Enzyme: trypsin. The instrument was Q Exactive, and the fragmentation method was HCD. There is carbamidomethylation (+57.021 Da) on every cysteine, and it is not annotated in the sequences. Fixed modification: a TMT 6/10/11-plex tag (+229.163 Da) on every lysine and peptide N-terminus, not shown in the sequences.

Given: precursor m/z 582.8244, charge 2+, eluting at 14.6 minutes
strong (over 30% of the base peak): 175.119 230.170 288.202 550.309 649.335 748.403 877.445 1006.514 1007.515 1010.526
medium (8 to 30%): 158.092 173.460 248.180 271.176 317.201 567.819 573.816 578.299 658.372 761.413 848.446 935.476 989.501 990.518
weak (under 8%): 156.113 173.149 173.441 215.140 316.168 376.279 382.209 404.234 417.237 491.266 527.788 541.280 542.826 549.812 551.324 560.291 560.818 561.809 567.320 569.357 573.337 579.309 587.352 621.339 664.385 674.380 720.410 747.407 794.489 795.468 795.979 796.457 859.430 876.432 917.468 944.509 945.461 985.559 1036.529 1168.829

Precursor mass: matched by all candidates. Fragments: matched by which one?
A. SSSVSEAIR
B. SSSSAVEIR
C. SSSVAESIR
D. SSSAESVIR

Option B. Matched b and y ions by option: 10 for A, 13 for B, 10 for C and 10 for D.

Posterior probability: 99%
Labelled peaks: y_1-NH3 = 158.092, y_1 = 175.119, intact tag = 230.170, y_2-NH3 = 271.176, y_2 = 288.202, b_1 = 317.201, b_2 = 404.234, b_3 = 491.266, b_4-H2O = 560.291, precursor-H2O++ = 573.816, b_4 = 578.299, y_5 = 587.352, a_5 = 621.339, b_5 = 649.335, y_6 = 674.380, a_6 = 720.410, b_6 = 748.403, y_7 = 761.413, y_8 = 848.446, b_7-H2O = 859.430, b_7 = 877.445